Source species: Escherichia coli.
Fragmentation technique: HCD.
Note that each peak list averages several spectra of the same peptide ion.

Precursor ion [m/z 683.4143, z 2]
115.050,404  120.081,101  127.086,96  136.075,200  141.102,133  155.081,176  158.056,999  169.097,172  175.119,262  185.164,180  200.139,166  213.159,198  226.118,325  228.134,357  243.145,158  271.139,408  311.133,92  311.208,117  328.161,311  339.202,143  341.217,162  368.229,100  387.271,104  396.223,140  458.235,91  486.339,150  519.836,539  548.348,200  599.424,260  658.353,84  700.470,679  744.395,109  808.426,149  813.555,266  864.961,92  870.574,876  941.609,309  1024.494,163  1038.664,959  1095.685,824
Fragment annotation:
  175.119 y1
  387.271 y3
  486.339 y4
  599.424 y5
  700.470 y6
  813.555 y7
  870.574 y8
  941.609 y9
  1038.664 y10
  519.836 y10^2+
  1095.685 y11
  548.348 y11^2+
  158.056 b1
  271.139 b2
  328.161 b3
  311.133 b3-NH3
  243.145 a2
  127.086 int. GP-CO
  141.102 int. PA-CO
  155.081 int. GP
  169.097 int. PA
  185.164 int. IV-CO
  213.159 int. IV
  226.118 int. GPA
  339.202 int. IGPA
Candidates, best first: {"[Carbamyl]-NIGPAGLTIVIVR": "very high"}
Calculated monoisotopic mass: 1364.8140 Da
Explained intensity: 78%
Bond coverage: 11 of 12
Protein match: Phosphoserine aminotransferase (serC, P23721)
Residues: 199-211
Organism: Escherichia coli